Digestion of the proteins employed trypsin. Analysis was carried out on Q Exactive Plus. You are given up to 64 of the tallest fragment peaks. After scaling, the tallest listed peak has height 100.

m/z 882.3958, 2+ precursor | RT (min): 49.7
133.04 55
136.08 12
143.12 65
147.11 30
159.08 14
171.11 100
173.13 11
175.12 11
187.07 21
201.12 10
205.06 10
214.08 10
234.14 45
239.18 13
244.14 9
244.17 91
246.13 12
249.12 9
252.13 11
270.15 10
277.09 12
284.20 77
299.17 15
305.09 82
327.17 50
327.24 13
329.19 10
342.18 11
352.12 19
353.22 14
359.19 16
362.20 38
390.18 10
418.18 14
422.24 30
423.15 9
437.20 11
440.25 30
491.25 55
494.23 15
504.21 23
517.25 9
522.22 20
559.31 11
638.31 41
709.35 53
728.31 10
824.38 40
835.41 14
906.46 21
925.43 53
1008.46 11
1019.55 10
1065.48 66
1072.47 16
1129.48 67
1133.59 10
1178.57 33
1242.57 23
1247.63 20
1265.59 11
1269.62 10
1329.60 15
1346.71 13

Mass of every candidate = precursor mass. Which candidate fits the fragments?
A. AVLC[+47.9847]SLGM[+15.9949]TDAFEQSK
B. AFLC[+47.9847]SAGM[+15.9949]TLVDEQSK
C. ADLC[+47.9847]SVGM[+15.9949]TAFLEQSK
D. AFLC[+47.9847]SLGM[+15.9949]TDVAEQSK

A (AVLC[+47.9847]SLGM[+15.9949]TDAFEQSK). Matched ions (b and y): 15 for A, 4 for B, 5 for C and 4 for D.

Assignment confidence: 90%
What each peak is: 143.12 a2+, 147.11 y1+, 159.08 internal DA-CO, 171.11 b2+, 173.13 internal SL-CO, 187.07 internal DA, 201.12 internal SL, 205.06 internal GM[+15.9949], 234.14 y2+, 284.20 b3+, 352.12 internal LC[+47.9847]S, 362.20 y3+, 491.25 y4+, 494.23 a5+, 504.21 b5-H2O+, 522.22 b5+, 638.31 y5+, 709.35 y6+, 824.38 y7+, 925.43 y8+, 1008.46 y9-CH4SO+, 1065.48 y10-CH4SO+, 1072.47 y9+, 1129.48 y10+, 1178.57 y11-CH4SO+, 1242.57 y11+, 1329.60 y12+